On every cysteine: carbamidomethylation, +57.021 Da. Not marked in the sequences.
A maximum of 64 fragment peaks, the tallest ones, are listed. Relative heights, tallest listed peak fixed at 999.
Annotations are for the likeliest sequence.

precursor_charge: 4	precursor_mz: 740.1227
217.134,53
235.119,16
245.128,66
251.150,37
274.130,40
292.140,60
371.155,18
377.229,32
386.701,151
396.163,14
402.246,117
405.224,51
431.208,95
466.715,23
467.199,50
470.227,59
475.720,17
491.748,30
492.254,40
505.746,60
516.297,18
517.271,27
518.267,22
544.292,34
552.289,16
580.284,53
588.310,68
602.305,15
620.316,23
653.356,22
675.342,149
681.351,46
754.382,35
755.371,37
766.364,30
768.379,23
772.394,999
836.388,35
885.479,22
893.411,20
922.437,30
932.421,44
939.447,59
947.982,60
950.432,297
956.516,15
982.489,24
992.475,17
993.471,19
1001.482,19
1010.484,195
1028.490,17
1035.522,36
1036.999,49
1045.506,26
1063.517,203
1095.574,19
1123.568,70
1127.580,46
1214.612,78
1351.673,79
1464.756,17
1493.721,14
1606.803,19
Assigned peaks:
| m/z | ion |
|---|---|
| 217.134 | internal PF-CO |
| 235.119 | internal PH |
| 245.128 | internal PF |
| 251.150 | internal HL |
| 274.130 | b3-H2O+ |
| 292.140 | b3+ |
| 371.155 | internal PSAD |
| 377.229 | a4+ |
| 386.701 | y7++ |
| 396.163 | internal HSGN |
| 402.246 | y3+ |
| 405.224 | b4+ |
| 431.208 | internal PFW |
| 466.715 | b10-H2O++ |
| 475.720 | b10++ |
| 492.254 | b5+ |
| 517.271 | y4+ |
| 544.292 | internal IPFW |
| 588.310 | y5+ |
| 602.305 | b6-H2O+ |
| 620.316 | b6+ |
| 675.342 | y6+ |
| 681.351 | internal PFWIH |
| 754.382 | y7-H2O+ |
| 755.371 | y7-NH3+ |
| 768.379 | internal PFWIHS |
| 772.394 | y7+ |
| 836.388 | b8+ |
| 885.479 | y8+ |
| 893.411 | b9+ |
| 922.437 | a10+ |
| 932.421 | b10-H2O+ |
| 947.982 | y17++ |
| 950.432 | b10+ |
| 956.516 | y9+ |
| 992.475 | b19-H2O++ |
| 1001.482 | b19++ |
| 1028.490 | b20-NH3++ |
| 1035.522 | a11+ |
| 1036.999 | b20++ |
| 1045.506 | b11-H2O+ |
| 1063.517 | b11+ |
| 1127.580 | y11+ |
| 1214.612 | y12+ |
| 1351.673 | y13+ |
| 1464.756 | y14+ |
| 1493.721 | b14+ |
| 1606.803 | b15+ |
Peptide: GPHLSQTDGGIPFWIHSGNAIPSADQVR, very high
Matched intensity: 82% | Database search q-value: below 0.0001 | Organism: Dicentrarchus labrax | Observed mass: 2956.462 Da | Order not fixed by the main ion series: G1-H3, T7-D8, P12-W14, G18-N19, Q26-R28

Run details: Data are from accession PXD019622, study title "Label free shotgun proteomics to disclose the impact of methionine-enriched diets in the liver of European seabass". Species: Dicentrarchus labrax. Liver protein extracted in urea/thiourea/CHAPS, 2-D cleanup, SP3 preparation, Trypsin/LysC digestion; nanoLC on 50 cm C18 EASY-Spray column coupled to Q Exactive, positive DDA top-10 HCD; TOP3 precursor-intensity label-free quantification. The enzyme used for digestion was trypsin. The instrument was Q Exactive.